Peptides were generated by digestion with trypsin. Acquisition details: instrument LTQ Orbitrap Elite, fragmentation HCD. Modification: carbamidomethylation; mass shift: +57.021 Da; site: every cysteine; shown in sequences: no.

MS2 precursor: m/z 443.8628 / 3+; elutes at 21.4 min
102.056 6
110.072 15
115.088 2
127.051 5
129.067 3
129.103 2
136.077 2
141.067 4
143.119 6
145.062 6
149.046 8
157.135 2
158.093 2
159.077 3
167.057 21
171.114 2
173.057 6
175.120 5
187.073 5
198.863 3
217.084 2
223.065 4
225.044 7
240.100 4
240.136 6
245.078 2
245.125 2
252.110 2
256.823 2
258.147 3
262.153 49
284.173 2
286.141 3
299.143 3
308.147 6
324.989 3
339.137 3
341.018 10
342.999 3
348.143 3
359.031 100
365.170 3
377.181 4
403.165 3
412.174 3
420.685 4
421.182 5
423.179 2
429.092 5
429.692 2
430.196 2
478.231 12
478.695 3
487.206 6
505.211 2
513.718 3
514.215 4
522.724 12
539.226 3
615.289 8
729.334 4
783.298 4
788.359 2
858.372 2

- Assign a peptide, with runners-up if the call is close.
  DGLADENHTDSR (99%)

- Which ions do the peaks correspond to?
  y2 = 262.153; imm. H = 110.072; y9++ = 522.724; y4 = 478.231; y5 = 615.289; a2 = 145.062; imm. E = 102.056; int. GL-CO = 143.119; b2 = 173.057; y8++ = 487.206; y5++ = 308.147; int. AD = 187.073; y7-NH3++ = 421.182; y1 = 175.120; y6 = 729.334; y9-NH3++ = 514.215; y7-H2O++ = 420.685; y3 = 377.181; int. AD-CO = 159.077; a3 = 258.147; b3 = 286.141; y8-NH3++ = 478.695; y5-H2O++ = 299.143; y6++ = 365.170; y9-H2O++ = 513.718; y2-NH3 = 245.125; int. DE = 245.078; int. GL = 171.114; y7++ M+1 = 430.196; y7++ = 429.692; y1-NH3 = 158.093; int. TD = 217.084; y7 = 858.372; int. NH = 252.110

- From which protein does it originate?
  Tubulin tyrosine ligase (CAALFM_C401730CA, A0A1D8PLC3), residues 263 to 274.

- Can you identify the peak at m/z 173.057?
  You are looking at b2 at m/z 173.057, which corresponds to the first 2 residues (DG), charge 1+.